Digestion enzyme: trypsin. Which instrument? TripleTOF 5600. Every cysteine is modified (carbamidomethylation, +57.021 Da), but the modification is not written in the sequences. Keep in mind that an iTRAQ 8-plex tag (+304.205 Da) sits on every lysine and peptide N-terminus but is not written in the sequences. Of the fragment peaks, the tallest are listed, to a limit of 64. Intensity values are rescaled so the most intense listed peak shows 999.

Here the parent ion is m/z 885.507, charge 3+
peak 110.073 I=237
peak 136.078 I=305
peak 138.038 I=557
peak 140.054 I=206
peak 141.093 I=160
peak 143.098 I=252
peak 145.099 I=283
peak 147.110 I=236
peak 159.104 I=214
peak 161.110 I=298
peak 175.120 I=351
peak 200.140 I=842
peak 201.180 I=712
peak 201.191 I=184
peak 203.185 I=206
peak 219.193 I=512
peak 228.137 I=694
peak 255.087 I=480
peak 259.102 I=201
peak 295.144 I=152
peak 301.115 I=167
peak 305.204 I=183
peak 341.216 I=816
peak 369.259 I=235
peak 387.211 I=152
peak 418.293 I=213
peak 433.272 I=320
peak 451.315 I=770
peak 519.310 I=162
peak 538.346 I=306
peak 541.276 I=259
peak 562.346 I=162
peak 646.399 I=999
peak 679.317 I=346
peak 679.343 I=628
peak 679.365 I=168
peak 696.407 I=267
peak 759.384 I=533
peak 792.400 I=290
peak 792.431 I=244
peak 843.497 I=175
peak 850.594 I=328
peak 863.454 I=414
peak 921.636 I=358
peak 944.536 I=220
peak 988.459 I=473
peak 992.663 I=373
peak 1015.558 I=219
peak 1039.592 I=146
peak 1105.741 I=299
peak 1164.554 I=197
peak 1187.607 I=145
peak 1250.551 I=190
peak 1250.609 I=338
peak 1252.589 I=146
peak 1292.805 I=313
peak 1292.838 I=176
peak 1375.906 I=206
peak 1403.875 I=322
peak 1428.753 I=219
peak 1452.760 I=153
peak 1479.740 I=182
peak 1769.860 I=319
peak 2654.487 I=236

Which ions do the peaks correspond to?
759.384 = y7, 988.459 = y9, 992.663 = b4, 921.636 = b3, 175.120 = y1, 1250.609 = y11, 850.594 = b2, 136.078 = imm. Y, 1105.741 = b5, 541.276 = y5, 110.073 = imm. H, 2654.487 = parent, 369.259 = b1²⁺, 301.115 = NDA internal

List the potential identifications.
KLAALADLYVNDAFGTAHR
Reliability: firm, 99%
Could also be: n/a

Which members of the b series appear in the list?
b1, b2, b3, b4 and b5.

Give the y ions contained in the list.
y1, y5, y7, y9 and y11.

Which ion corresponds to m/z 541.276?
m/z 541.276 = y5; the last 5 residues (GTAHR), charge 1+.